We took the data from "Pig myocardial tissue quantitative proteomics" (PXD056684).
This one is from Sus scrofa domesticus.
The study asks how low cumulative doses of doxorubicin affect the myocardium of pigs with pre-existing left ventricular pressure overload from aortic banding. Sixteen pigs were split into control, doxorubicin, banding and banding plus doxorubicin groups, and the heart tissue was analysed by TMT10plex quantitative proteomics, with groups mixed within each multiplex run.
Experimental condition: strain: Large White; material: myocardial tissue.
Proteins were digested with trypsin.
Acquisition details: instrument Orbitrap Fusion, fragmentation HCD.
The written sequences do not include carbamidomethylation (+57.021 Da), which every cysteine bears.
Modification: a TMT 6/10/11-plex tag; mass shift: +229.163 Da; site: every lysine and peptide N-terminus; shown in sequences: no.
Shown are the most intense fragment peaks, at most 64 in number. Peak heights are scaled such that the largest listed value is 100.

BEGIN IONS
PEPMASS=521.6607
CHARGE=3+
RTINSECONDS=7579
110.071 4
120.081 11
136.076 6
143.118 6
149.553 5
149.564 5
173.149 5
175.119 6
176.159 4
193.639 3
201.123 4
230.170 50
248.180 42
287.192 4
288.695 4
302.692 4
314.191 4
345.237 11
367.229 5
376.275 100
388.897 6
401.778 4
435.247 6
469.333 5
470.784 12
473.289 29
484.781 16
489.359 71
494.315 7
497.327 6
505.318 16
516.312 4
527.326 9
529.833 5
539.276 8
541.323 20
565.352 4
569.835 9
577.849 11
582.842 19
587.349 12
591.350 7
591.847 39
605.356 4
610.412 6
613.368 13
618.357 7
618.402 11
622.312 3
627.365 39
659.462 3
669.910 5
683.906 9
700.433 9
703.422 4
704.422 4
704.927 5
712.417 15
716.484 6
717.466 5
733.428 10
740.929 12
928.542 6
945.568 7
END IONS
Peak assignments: 376.28 -> y1; 505.32 -> y2; 618.40 -> y3; 733.43 -> y4; 193.64 -> b1^2+; 302.69 -> b3^2+; 717.47 -> b4; 945.57 -> b6; 473.29 -> b6^2+; 529.83 -> b7^2+; 516.31 -> b2-NH3; 587.35 -> b3-NH3; 700.43 -> b4-NH3; 928.54 -> b6-NH3; 120.08 -> imm F; 230.17 -> cleaved tag
Putative IDs:
* RFALLDLEK, near certain, 99%
Monoisotopic mass: 1561.9598 Da
Mass error: +0.3 ppm
Matched intensity: 36%
Bonds covered: 7 of 8
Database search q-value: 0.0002
Residues whose order the peaks leave open: F2-A3